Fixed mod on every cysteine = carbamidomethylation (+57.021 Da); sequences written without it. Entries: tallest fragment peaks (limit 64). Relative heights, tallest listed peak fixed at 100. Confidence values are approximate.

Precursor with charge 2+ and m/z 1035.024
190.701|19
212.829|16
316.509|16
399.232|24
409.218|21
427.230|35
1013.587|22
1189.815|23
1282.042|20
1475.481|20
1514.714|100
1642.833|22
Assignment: GLGAGAKPEVGEEAALEDIDK
Conf.: low, 60%
Lower-ranked matches: nothing close
Explained peaks: 1514.714 -> y_14, 427.230 -> b_6, 399.232 -> a_6, 1642.833 -> y_15, 409.218 -> b_6-H2O

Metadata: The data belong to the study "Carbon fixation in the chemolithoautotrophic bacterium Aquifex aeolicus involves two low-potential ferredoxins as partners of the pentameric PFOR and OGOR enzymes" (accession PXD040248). Species of origin: Aquifex aeolicus. The sample: strain: VF5; material: cells; medium: SME mineral medium with thiosulfate under H2/CO2; time: late exponential phase; extract: total protein extract (5% SDS), S-Trap digestion. Digestion: trypsin. Acquisition: HCD on Q Exactive.